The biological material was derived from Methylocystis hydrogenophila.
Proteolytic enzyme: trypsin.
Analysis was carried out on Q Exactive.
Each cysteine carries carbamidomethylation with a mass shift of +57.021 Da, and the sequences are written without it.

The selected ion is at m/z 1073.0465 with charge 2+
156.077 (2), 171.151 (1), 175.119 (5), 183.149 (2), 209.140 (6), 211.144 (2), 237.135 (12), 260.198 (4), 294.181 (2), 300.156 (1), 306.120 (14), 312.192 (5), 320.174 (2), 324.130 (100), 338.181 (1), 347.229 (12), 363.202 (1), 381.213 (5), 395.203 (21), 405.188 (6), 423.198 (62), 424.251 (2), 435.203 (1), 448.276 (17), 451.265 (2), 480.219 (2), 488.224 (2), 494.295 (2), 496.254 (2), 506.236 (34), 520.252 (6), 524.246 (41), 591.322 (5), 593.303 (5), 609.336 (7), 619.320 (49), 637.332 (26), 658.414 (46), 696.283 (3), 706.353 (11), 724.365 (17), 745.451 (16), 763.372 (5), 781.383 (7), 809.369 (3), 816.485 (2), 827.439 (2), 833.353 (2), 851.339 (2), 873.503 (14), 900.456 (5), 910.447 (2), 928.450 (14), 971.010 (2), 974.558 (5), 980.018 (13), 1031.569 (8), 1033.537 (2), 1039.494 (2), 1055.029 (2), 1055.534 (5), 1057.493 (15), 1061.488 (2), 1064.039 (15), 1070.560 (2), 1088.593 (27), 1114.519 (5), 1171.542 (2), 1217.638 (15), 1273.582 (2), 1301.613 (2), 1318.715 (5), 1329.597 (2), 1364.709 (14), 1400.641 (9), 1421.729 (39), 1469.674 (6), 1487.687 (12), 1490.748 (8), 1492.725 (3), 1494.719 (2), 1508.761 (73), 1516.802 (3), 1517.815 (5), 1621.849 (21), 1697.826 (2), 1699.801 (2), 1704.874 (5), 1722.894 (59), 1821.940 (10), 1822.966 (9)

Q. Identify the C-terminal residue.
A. Lysine [K].

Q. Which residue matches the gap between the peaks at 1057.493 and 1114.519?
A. With a residue mass of 57.021, glycine (G) matches the gap of 57.026.

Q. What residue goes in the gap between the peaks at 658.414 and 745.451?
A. Spacing 87.037 -> serine (S), residue mass 87.032.

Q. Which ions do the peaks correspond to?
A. 183.149 = int(PL-CO) | 209.140 = int(HV-CO) | 211.144 = int(PL) | 237.135 = int(HV) | 260.198 = y2+ | 294.181 = int(PLT-H2O) | 306.120 = b3-H2O+ | 312.192 = int(PLT) | 320.174 = int(HVT-H2O) | 324.130 = b3+ | 338.181 = int(HVT) | 347.229 = y3+ | 395.203 = a4+ | 405.188 = b4-H2O+ | 423.198 = b4+ | 448.276 = y4+ | 451.265 = int(HVTI) | 496.254 = a5+ | 506.236 = b5-H2O+ | 524.246 = b5+ | 609.336 = a6+ | 619.320 = b6-H2O+ | 637.332 = b6+ | 658.414 = y6+ | 706.353 = b7-H2O+ | 724.365 = b7+ | 745.451 = y7+ | 763.372 = b8-H2O+ | 781.383 = b8+ | 816.485 = y8+ | 873.503 = y9+ | 900.456 = a9+ | 910.447 = b9-H2O+ | 928.450 = b9+ | 971.010 = y20-H2O++ | 974.558 = y10+ | 980.018 = y20++ | 1031.569 = y11+ | 1039.494 = b10-H2O+ | 1057.493 = b10+ | 1064.039 = precursor-H2O++ | 1088.593 = y12+ | 1114.519 = b11+ | 1171.542 = b12+ | 1217.638 = y13+ | 1301.613 = a14+ | 1329.597 = b14+ | 1364.709 = y14+ | 1400.641 = b15+ | 1421.729 = y15+ | 1469.674 = b16-H2O+ | 1487.687 = b16+ | 1490.748 = y16-H2O+ | 1508.761 = y16+ | 1621.849 = y17+ | 1697.826 = b18+ | 1704.874 = y18-H2O+ | 1722.894 = y18+ | 1821.940 = y19+

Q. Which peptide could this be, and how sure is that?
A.
1. ADHVTISGFEGGTGASPLTSIK (0.99)

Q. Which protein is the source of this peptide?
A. Glutamate synthase large subunit (gltB, A0ABX6ELV5, Methylocystis rosea), residues 1068 to 1089; the same sequence is also encoded elsewhere (other genes: 1).